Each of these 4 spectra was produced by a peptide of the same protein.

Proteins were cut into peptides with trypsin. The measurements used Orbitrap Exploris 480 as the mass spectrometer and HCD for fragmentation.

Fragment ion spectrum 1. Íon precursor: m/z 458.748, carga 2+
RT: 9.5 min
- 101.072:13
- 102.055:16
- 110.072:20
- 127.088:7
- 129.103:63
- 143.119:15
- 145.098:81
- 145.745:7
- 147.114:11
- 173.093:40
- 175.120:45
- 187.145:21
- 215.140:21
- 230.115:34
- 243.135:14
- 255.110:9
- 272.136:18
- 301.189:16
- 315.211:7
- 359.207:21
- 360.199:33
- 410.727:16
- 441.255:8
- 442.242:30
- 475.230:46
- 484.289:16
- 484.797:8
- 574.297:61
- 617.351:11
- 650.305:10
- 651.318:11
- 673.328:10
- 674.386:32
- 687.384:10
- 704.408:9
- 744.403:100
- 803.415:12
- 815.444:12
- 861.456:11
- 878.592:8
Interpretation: TAGLVDQGR
Confidence: 99%
Alternatives: none in contention
Matched peaks:
- 101.072:13 Imm-Q
- 102.055:16 n/a
- 110.072:20 n/a
- 127.088:7 n/a
- 129.103:63 n/a
- 143.119:15 n/a
- 145.098:81 a2
- 145.745:7 n/a
- 147.114:11 n/a
- 173.093:40 b2
- 175.120:45 y1
- 187.145:21 n/a
- 215.140:21 n/a
- 230.115:34 b3
- 243.135:14 n/a
- 255.110:9 n/a
- 272.136:18 n/a
- 301.189:16 n/a
- 315.211:7 n/a
- 359.207:21 n/a
- 360.199:33 y3
- 410.727:16 n/a
- 441.255:8 n/a
- 442.242:30 n/a
- 475.230:46 y4
- 484.289:16 n/a
- 484.797:8 n/a
- 574.297:61 y5
- 617.351:11 n/a
- 650.305:10 n/a
- 651.318:11 n/a
- 673.328:10 n/a
- 674.386:32 n/a
- 687.384:10 y6
- 704.408:9 n/a
- 744.403:100 y7
- 803.415:12 n/a
- 815.444:12 y8
- 861.456:11 n/a
- 878.592:8 n/a

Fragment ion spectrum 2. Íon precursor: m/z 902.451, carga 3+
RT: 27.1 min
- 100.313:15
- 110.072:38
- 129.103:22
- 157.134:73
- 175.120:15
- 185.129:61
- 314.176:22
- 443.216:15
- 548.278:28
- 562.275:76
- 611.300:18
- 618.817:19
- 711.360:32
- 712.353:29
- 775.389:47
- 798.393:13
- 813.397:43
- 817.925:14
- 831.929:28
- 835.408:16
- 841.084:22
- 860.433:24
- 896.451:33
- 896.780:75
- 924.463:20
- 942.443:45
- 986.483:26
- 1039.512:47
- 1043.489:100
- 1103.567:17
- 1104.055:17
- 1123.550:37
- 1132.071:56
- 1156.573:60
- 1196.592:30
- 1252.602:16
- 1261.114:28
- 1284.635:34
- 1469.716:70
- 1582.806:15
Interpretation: ALEEGKTEGAHIGQQLTETTYAMAR
Confidence: 99%
Alternatives: none in contention
Matched peaks:
- 100.313:15 n/a
- 110.072:38 Imm-H
- 129.103:22 n/a
- 157.134:73 a2
- 175.120:15 y1
- 185.129:61 b2
- 314.176:22 b3
- 443.216:15 b4
- 548.278:28 n/a
- 562.275:76 b11++
- 611.300:18 y5
- 618.817:19 b12++
- 711.360:32 b14++
- 712.353:29 y6
- 775.389:47 b15++
- 798.393:13 n/a
- 813.397:43 y7
- 817.925:14 n/a
- 831.929:28 b16++
- 835.408:16 n/a
- 841.084:22 n/a
- 860.433:24 y15++
- 896.451:33 prec-H2O+++
- 896.780:75 prec-NH3+++
- 924.463:20 y17++
- 942.443:45 y8
- 986.483:26 b10
- 1039.512:47 y19++
- 1043.489:100 y9
- 1103.567:17 y20++
- 1104.055:17 n/a
- 1123.550:37 b11
- 1132.071:56 y21++
- 1156.573:60 y10
- 1196.592:30 y22++
- 1252.602:16 y23-NH3++
- 1261.114:28 y23++
- 1284.635:34 y11
- 1469.716:70 y13
- 1582.806:15 y14

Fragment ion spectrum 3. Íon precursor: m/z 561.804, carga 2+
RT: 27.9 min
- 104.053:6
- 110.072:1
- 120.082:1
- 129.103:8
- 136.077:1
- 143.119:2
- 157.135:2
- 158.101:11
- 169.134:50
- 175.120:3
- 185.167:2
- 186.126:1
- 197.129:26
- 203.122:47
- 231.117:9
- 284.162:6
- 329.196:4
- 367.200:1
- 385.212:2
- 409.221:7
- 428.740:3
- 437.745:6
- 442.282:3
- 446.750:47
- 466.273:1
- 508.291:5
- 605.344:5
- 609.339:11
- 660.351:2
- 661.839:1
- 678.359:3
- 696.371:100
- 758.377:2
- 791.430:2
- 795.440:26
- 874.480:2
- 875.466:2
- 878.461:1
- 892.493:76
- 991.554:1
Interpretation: MVPVSTVFSR
Confidence: 99%
Alternatives: none in contention
Matched peaks:
- 104.053:6 Imm-M
- 110.072:1 n/a
- 120.082:1 Imm-F
- 129.103:8 n/a
- 136.077:1 n/a
- 143.119:2 n/a
- 157.135:2 n/a
- 158.101:11 n/a
- 169.134:50 int. VP-CO
- 175.120:3 y1
- 185.167:2 n/a
- 186.126:1 n/a
- 197.129:26 int. VP
- 203.122:47 a2
- 231.117:9 b2
- 284.162:6 int. PVS
- 329.196:4 n/a
- 367.200:1 n/a
- 385.212:2 int. PVST
- 409.221:7 y3
- 428.740:3 n/a
- 437.745:6 y8-H2O++
- 442.282:3 n/a
- 446.750:47 y8++
- 466.273:1 n/a
- 508.291:5 y4
- 605.344:5 n/a
- 609.339:11 y5
- 660.351:2 n/a
- 661.839:1 n/a
- 678.359:3 y6-H2O
- 696.371:100 y6
- 758.377:2 n/a
- 791.430:2 n/a
- 795.440:26 y7
- 874.480:2 y8-H2O
- 875.466:2 y8-NH3
- 878.461:1 n/a
- 892.493:76 y8
- 991.554:1 y9
Probable co-eluting peptide: ENSWYLPGR/2 at m/z 561.27, with y3 329.196, y4 442.282, y5 605.344, y7 878.461

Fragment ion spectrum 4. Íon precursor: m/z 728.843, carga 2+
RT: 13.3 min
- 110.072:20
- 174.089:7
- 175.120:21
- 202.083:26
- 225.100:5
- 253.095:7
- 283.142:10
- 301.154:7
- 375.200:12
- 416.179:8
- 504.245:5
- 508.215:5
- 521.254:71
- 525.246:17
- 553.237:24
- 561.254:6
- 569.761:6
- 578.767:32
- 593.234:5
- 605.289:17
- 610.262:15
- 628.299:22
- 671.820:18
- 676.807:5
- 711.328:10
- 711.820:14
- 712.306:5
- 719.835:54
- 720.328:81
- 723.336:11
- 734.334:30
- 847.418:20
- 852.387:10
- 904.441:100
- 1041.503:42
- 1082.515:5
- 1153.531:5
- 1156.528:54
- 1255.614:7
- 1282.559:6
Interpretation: NSVDHGIETEAER
Confidence: 99%
Alternatives: none in contention
Matched peaks:
- 110.072:20 Imm-H
- 174.089:7 a2
- 175.120:21 y1
- 202.083:26 b2
- 225.100:5 int. DH-CO
- 253.095:7 int. DH
- 283.142:10 b3-H2O
- 301.154:7 b3
- 375.200:12 y3
- 416.179:8 b4
- 504.245:5 y4
- 508.215:5 n/a
- 521.254:71 y9++
- 525.246:17 a5
- 553.237:24 b5
- 561.254:6 n/a
- 569.761:6 y10-H2O++
- 578.767:32 y10++
- 593.234:5 b6-NH3
- 605.289:17 y5
- 610.262:15 b6
- 628.299:22 y11++
- 671.820:18 y12++
- 676.807:5 n/a
- 711.328:10 n/a
- 711.820:14 n/a
- 712.306:5 n/a
- 719.835:54 prec-H2O++
- 720.328:81 prec-NH3++
- 723.336:11 b7
- 734.334:30 y6
- 847.418:20 y7
- 852.387:10 b8
- 904.441:100 y8
- 1041.503:42 y9
- 1082.515:5 n/a
- 1153.531:5 b11
- 1156.528:54 y10
- 1255.614:7 n/a
- 1282.559:6 b12

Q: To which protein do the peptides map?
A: histidine kinase (C3Y92_05210, A0A4V0YQL0, Solidesulfovibrio carbinolicus).

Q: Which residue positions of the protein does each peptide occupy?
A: TAGLVDQGR (448-456), ALEEGKTEGAHIGQQLTETTYAMAR (625-649), MVPVSTVFSR (663-672), NSVDHGIETEAER (717-729).

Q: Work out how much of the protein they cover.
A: 57 of 993 amino acid residues (6%).